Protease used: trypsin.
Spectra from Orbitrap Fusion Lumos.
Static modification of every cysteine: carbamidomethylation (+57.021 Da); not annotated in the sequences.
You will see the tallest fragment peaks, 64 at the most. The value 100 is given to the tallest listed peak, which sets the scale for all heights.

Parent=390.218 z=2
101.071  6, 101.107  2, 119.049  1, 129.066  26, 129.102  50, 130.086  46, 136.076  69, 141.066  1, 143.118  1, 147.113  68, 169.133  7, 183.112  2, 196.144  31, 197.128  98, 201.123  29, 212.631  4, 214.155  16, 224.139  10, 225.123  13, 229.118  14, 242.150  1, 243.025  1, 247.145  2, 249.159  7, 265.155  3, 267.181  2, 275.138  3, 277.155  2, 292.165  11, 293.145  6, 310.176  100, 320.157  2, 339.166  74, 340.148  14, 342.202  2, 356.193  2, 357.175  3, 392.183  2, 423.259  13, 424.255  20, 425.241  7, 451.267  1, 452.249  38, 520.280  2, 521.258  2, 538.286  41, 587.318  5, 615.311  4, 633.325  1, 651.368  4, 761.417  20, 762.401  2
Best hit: GALDYLK - toss-up, 55%; else GALDLYK - long shot, 35%
Precursor neutral mass: 778.421 Da
Ions assigned (first sequence): 147.113 y1, 423.259 y3, 538.286 y4, 651.368 y5, 129.066 b2, 242.150 b3, 357.175 b4, 633.325 b6, 129.102 y1-H2O, 130.086 y1-NH3, 520.280 y4-H2O, 521.258 y4-NH3, 224.139 b3-H2O, 339.166 b4-H2O, 615.311 b6-H2O, 101.071 a2, 214.155 a3, 201.123 LD-CO internal, 229.118 LD internal, 249.159 YL-CO internal, 277.155 YL internal, 392.183 LDY internal, 101.107 immonium K, 136.076 immonium Y